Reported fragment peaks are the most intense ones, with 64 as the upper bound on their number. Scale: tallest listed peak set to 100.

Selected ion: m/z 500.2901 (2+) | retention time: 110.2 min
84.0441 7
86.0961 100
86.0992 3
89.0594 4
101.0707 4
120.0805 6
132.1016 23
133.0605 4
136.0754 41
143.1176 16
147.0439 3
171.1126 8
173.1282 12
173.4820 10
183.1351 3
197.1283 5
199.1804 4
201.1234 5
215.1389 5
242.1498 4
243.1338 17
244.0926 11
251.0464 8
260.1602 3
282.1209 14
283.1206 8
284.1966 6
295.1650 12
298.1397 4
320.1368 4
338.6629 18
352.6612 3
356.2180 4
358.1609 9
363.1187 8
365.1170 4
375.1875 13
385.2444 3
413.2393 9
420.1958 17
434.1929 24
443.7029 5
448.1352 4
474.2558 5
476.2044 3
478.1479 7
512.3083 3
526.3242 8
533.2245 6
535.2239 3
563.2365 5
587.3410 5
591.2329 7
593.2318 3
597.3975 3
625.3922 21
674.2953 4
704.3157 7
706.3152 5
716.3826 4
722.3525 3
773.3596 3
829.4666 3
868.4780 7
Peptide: GLIELVDQL
Confidence: 99%
PTMs: none | Chemical formula: C45H78N10O15 | Monoisotopic mass: 998.5648 Da | Precursor mass error: +0.8 ppm | Order taken from the database: G1-L2
Marked peaks:
mz,ion
132.10,y1
260.16,y2
375.19,y3
474.26,y4
587.34,y5
716.38,y6
829.47,y7
171.11,b2
284.20,b3
413.24,b4
526.32,b5
625.39,b6
868.48,b8
242.15,y2-H2O
243.13,y2-NH3
358.16,y3-NH3
143.12,a2
385.24,a4
597.40,a6
244.09,int(DQ)
356.22,int(LIE)
84.04,imm(E-H2O)
86.10,imm(L/I)
101.07,imm(Q)

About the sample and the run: Species sampled: Homo sapiens. The sample: run type: fraction series; strain: SK-N-MC expressing HLA-A*02:01; material: cells; health: Ewing sarcoma; treatment: interferon gamma; dose: 100 IU/mL; time: 24 h; extract: HLA class I peptides (bb7.2 immunoprecipitation); fraction: 3. The samples were not digested with a protease. Note that the data were acquired on Orbitrap Fusion with HCD fragmentation.